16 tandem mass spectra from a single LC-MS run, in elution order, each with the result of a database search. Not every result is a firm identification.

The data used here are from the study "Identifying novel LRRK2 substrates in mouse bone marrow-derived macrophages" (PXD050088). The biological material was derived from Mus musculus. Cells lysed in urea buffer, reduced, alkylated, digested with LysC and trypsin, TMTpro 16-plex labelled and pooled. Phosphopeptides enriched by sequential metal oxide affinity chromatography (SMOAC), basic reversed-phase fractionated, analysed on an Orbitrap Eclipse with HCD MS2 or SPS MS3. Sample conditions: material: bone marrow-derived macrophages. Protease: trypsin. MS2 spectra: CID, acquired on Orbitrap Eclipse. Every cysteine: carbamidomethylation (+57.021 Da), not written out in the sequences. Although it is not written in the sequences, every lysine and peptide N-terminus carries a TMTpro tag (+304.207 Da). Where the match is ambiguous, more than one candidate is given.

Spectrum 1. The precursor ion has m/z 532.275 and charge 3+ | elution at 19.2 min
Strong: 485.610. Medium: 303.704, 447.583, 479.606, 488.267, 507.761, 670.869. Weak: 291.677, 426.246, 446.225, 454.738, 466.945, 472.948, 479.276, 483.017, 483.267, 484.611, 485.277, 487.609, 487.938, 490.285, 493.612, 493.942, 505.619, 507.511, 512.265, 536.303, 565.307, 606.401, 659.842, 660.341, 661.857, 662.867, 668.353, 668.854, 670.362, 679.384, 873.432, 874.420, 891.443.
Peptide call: RAGS(+79.97)QERGPPR [0.90]
PTMs: phosphorylation on S4 | Formula: C56[13C]7H109N22[15N]2O22P | Cleavages seen: 2 of 10 | Neutral mass: 1593.803 Da | Order not shown by the fragments: R1-E6, G8-R11
Marked peaks:
- 291.677: y5++
- 426.246: y4
- 454.738: y8-H3PO4++
- 536.303: b7-H3PO4++
- 661.857: b10-H3PO4++

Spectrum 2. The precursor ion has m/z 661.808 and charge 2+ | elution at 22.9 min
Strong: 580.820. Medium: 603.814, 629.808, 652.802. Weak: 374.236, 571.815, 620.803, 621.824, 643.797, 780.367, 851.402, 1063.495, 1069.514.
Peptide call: S(+79.97)AGTATQM(+15.99)R [0.90]
PTMs: phosphorylation on S1 and oxidation on M8 | Formula: C43[13C]7H89N14[15N]2O21PS | Cleavages seen: 2 of 8 | Neutral mass: 1321.601 Da | Order not shown by the fragments: G3-R9
Marked peaks:
- 629.808: parent-CH4SO++
- 652.802: parent-H2O++
- 780.367: y7
- 851.402: y8

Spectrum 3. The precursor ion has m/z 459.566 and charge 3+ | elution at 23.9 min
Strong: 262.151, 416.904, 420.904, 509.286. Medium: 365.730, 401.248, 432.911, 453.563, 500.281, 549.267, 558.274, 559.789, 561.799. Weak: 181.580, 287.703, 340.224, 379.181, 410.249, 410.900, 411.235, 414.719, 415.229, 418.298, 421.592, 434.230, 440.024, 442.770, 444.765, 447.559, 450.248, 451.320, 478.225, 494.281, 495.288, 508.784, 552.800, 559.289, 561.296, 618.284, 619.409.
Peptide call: LRSS(+79.97)ASESR [0.80]; else LRS(+79.97)SASESR [0.20]
Too few site-determining ions to place the modification firmly.
Neutral mass: 1375.676 Da
Marked peaks (best match):
- 262.151: y2
- 287.703: b2++
- 365.730: b4-H3PO4++
- 401.248: b5-H3PO4++
- 414.719: b4++
- 418.298: b1
- 444.765: b6-H3PO4++
- 453.563: parent-H2O+++
- 478.225: y4
- 509.286: b7-H3PO4++
- 549.267: y5
- 552.800: b8-H3PO4++
- 558.274: b7++
- 618.284: y6-H3PO4

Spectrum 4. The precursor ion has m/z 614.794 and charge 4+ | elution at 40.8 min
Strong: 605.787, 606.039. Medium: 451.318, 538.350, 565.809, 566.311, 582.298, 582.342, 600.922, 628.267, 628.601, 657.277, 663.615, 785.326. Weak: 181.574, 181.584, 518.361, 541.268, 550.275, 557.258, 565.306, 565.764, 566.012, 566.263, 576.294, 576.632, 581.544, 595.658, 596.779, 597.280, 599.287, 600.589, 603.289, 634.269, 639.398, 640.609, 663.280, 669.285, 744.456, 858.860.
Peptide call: RTHSDAS(+79.97)DDEAFTTSK [0.65]; else RTHS(+79.97)DASDDEAFTTSK [0.20]
Too few site-determining ions to place the modification firmly.
Neutral mass: 2455.147 Da
Marked peaks (best match):
- 451.318: y1
- 538.350: y2
- 639.398: y3
- 669.285: b15+++
- 785.326: b11++
- 858.860: b12++

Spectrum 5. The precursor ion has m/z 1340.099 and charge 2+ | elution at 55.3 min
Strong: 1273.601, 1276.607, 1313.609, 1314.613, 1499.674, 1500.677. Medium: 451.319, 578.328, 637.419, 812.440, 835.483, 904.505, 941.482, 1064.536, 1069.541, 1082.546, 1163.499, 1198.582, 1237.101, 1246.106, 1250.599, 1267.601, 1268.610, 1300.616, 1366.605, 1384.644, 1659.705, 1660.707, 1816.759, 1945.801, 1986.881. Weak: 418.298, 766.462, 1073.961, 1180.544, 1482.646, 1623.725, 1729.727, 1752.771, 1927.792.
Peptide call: LCPHEQEDADCSS(+79.97)ESVK [0.75]; else LCPHEQEDADCS(+79.97)SESVK [0.20]
Too few site-determining ions to place the modification firmly.
Neutral mass: 2678.183 Da
Marked peaks (best match):
- 418.298: b1
- 451.319: y1
- 578.328: b2
- 637.419: y3
- 766.462: y4
- 812.440: b4
- 835.483: y5-H3PO4
- 941.482: b5
- 1069.541: b6
- 1082.546: y7-H3PO4
- 1163.499: y7-NH3
- 1198.582: b7
- 1268.610: y9-H3PO4
- 1313.609: b8
- 1314.613: b8 iso1
- 1384.644: b9
- 1482.646: b10-NH3
- 1499.674: b10
- 1500.677: b10 iso1
- 1659.705: b11
- 1660.707: b11 iso1

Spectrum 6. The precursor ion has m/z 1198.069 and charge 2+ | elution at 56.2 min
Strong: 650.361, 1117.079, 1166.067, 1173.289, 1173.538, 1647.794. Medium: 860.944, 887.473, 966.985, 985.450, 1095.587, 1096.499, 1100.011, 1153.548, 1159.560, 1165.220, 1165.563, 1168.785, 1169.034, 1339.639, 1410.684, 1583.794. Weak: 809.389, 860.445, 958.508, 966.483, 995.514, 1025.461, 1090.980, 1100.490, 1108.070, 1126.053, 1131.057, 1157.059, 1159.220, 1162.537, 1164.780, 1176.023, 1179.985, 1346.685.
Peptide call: QM(+15.99)SSGLASGAEAPAS(+79.97)PPPSPR [0.60]
Neutral mass: 2394.123 Da
Marked peaks:
- 650.361: y6
- 887.473: y9-H3PO4
- 958.508: y10-H3PO4
- 985.450: y9
- 995.514: b7
- 1166.067: parent-CH4SO++
- 1339.639: b11
- 1346.685: b12-CH4SO
- 1410.684: b12
- 1647.794: b15-H3PO4

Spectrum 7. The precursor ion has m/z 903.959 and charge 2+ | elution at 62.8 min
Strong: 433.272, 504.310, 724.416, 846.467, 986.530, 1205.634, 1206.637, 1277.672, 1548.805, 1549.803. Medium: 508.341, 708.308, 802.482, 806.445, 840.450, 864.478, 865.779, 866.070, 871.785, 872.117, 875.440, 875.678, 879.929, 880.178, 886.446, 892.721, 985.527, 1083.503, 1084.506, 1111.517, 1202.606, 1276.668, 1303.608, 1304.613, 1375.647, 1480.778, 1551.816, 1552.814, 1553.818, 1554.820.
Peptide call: QAPS(+79.97)ISDSEGK [0.65]; else QAPSIS(+79.97)DSEGK [0.25]
Too few site-determining ions to place the modification firmly.
Neutral mass: 1805.903 Da
Marked peaks (best match):
- 433.272: b1
- 504.310: b2
- 508.341: y2
- 724.416: y4
- 985.527: b7-H3PO4
- 1083.503: b7
- 1205.634: y9-H3PO4
- 1276.668: y10-H3PO4
- 1303.608: y9

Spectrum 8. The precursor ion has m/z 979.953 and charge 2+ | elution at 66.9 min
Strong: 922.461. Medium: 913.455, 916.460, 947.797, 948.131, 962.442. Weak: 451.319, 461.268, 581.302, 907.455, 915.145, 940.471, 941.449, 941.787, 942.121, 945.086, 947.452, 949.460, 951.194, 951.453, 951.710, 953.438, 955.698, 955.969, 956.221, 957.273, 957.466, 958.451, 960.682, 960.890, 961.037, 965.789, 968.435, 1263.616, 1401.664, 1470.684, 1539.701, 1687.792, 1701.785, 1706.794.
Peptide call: SS(+79.97)TSGSASSLESGVYR [0.15]; else S(+79.97)STSGSASSLESGVYR [0.15]; else SSTS(+79.97)GSASSLESGVYR [0.10]; else SSTSGS(+79.97)ASSLESGVYR [0.10]
Too few site-determining ions to place the modification firmly.
Neutral mass: 1957.891 Da
Marked peaks (best match):
- 461.268: b2-H3PO4
- 581.302: y5
- 951.453: b8-H3PO4

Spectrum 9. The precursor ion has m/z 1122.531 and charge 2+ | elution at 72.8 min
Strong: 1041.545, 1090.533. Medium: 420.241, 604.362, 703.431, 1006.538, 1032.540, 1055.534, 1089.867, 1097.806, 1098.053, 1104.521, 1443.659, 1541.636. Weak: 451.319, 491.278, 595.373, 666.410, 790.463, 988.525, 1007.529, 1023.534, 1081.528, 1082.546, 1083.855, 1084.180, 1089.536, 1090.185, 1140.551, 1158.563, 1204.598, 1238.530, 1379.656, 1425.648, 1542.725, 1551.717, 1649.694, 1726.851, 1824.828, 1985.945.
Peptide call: DALVSTDS(+79.97)EM(+15.99)EAGSK [0.98]
PTMs: phosphorylation on S8 and oxidation on M10 | Formula: C77[13C]14H153N18[15N]4O38PS | Cleavages seen: 9 of 14 | Neutral mass: 2243.047 Da | Order not shown by the fragments: T6-D7, S8-E11, G13-S14
Marked peaks:
- 420.241: b1
- 451.319: y1
- 491.278: b2
- 595.373: y3
- 604.362: b3
- 666.410: y4
- 703.431: b4
- 790.463: b5
- 988.525: b7-H2O
- 1006.538: b7
- 1007.529: y7-CH4SO
- 1090.533: parent-CH4SO++
- 1140.551: y8-H3PO4
- 1204.598: b9-H3PO4
- 1238.530: y8
- 1443.659: y11-H3PO4
- 1541.636: y11
- 1542.725: y12-H3PO4
- 1551.717: b12-H3PO4
- 1649.694: b12
- 1726.851: y14-H3PO4
- 1824.828: y14

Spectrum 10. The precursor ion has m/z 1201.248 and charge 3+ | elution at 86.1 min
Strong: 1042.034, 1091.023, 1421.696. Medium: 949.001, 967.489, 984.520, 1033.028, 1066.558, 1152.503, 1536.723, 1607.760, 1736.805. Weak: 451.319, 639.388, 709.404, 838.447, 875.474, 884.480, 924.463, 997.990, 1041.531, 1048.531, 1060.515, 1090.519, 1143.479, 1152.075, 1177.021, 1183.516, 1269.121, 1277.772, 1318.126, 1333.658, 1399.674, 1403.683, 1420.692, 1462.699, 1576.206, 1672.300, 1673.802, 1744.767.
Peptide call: KGS(+79.97)TEALSGCSVEADPEEVEEEEK [0.55]; else KGST(+79.97)EALSGCSVEADPEEVEEEEK [0.25]
Too few site-determining ions to place the modification firmly.
Neutral mass: 3600.722 Da
Marked peaks (best match):
- 451.319: y1
- 639.388: b7-H3PO4++
- 709.404: y3
- 838.447: y4
- 884.480: b12-H3PO4++
- 924.463: b12-H2O++
- 949.001: b13-H3PO4++
- 967.489: y5
- 984.520: b14-H3PO4++
- 997.990: b13++
- 1042.034: b15-H3PO4++
- 1066.558: y6
- 1091.023: b15++
- 1277.772: b7-H3PO4
- 1318.126: b19++
- 1333.658: b20-H3PO4++
- 1403.683: y9-H2O
- 1421.696: y9
- 1462.699: b22-H3PO4++
- 1536.723: y10
- 1576.206: b23++
- 1607.760: y11
- 1736.805: y12

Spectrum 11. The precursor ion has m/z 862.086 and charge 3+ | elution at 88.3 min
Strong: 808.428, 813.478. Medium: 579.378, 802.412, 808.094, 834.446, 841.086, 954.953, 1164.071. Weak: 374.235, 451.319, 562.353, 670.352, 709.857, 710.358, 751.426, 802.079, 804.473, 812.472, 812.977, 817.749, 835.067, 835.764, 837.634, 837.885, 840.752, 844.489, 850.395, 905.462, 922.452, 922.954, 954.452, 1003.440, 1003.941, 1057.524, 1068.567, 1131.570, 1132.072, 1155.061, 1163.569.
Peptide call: S(+79.97)SSEEVLERDLGM(+15.99)GDQK [0.55]; else SS(+79.97)SEEVLERDLGM(+15.99)GDQK [0.20]; else SSS(+79.97)EEVLERDLGM(+15.99)GDQK [0.20]
Too few site-determining ions to place the modification firmly.
Neutral mass: 2583.236 Da
Marked peaks (best match):
- 451.319: y1
- 562.353: y2-NH3
- 579.378: y2
- 670.352: y9++
- 709.857: b10-H3PO4++
- 710.358: b10-H3PO4++ iso1
- 751.426: y4
- 840.752: parent-CH4SO+++
- 905.462: y13++
- 954.452: b15-H3PO4++
- 954.953: b15-H3PO4++ iso1
- 1068.567: y7

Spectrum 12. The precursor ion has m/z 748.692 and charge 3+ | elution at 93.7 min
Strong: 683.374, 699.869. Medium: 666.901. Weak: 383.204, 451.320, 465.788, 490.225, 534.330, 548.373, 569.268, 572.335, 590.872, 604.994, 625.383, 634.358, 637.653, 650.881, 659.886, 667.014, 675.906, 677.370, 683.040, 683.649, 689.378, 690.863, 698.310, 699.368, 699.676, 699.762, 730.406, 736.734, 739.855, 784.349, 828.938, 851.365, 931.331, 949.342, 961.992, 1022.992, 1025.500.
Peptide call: LLGPPRELS(+79.97)T(+79.97)PERGEE [0.90]
PTMs: phosphorylation on S9 and phosphorylation on T10 | Formula: C84[13C]7H153N23[15N]2O36P2 | Cleavages seen: 3 of 15 | Neutral mass: 2243.054 Da | Order not shown by the fragments: L1-E7, S9-E12, R13-E16
Marked peaks:
- 490.225: y4
- 534.330: b7++
- 590.872: b8++
- 625.383: b9-H3PO4++
- 698.310: y6-H2O
- 828.938: b12-H3PO4++

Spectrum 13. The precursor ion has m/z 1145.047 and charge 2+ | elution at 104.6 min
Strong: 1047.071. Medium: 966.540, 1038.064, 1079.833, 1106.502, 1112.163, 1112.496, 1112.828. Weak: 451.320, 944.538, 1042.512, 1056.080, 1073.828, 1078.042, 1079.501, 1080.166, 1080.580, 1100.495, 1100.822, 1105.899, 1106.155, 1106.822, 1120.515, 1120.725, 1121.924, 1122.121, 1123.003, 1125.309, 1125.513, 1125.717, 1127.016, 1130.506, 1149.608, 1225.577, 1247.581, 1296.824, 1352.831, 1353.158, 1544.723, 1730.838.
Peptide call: ASLAS(+79.97)LDS(+79.97)NPSTTEK [0.80]; else AS(+79.97)LASLDS(+79.97)NPSTTEK [0.10]
Too few site-determining ions to place the modification firmly.
Neutral mass: 2288.079 Da
Marked peaks (best match):
- 451.320: y1
- 944.538: b7-H3PO4
- 966.540: y6
- 1042.512: b7
- 1080.580: y7
- 1149.608: y8-H3PO4
- 1225.577: b9-H3PO4
- 1247.581: y8
- 1544.723: y11-H3PO4

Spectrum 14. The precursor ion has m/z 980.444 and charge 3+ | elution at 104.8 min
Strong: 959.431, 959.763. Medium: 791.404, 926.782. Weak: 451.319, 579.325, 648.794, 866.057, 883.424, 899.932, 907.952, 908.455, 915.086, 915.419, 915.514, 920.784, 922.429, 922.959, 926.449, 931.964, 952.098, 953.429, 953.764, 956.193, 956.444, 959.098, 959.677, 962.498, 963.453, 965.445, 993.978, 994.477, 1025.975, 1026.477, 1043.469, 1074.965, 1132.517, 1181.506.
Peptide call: GPSQM(+15.99)RAS(+79.97)QEFLEDGDPDGLFSR [0.35]; else GPS(+79.97)QM(+15.99)RASQEFLEDGDPDGLFSR [0.25]
Too few site-determining ions to place the modification firmly.
Neutral mass: 2938.310 Da
Marked peaks (best match):
- 579.325: y5
- 791.404: y7
- 922.429: b13-H2O++
- 963.453: y9
- 1025.975: b16-H3PO4++
- 1026.477: b16-H3PO4++ iso1
- 1074.965: b16++

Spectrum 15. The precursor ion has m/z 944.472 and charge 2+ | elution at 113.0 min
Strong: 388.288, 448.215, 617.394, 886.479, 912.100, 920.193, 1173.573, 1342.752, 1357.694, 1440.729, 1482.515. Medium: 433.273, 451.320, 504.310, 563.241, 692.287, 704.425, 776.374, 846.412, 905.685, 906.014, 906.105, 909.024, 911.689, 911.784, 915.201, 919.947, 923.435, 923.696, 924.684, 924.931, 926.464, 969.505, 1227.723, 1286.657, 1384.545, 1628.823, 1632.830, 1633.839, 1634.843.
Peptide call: QAISLS(+79.97)LVEDGSER [0.95]
PTMs: phosphorylation on S6 | Formula: C70[13C]7H132N19[15N]2O31P | Cleavages seen: 7 of 13 | Neutral mass: 1886.929 Da | Order not shown by the fragments: L5-V8, G11-R14
Marked peaks:
- 433.273: b1
- 448.215: y4
- 504.310: b2
- 563.241: y5
- 617.394: b3
- 692.287: y6
- 704.425: b4
- 1173.573: y11-H3PO4
- 1227.723: b9-H3PO4
- 1286.657: y12-H3PO4
- 1342.752: b10-H3PO4
- 1357.694: y13-H3PO4
- 1440.729: b10

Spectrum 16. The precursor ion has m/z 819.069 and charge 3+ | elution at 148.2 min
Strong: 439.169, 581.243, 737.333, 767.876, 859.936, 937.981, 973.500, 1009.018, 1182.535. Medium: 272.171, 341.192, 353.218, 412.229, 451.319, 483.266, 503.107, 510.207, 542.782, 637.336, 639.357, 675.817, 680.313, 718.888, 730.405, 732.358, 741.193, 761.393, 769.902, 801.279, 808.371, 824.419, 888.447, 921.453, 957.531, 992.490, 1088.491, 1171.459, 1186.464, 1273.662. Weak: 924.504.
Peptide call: DAGLS(+79.97)PEQPALALAGVAAS(+79.97)PR [0.99]
PTMs: phosphorylation on S5 and phosphorylation on S19 | Formula: C94[13C]7H170N26[15N]2O38P2 | Cleavages seen: 10 of 20 | Neutral mass: 2454.185 Da | Order not shown by the fragments: D1-Q8, P9-L11, P20-R21
Marked peaks:
- 272.171: y2
- 341.192: y3-H3PO4
- 353.218: int PALA
- 412.229: y4-H3PO4
- 439.169: y3
- 483.266: y5-H3PO4
- 510.207: y4
- 581.243: y5
- 637.336: y13++
- 639.357: y7-H3PO4
- 680.313: y6
- 730.405: b5-H3PO4
- 737.333: y7
- 808.371: y8
- 921.453: y9
- 992.490: y10
- 1182.535: b8
- 1273.662: y13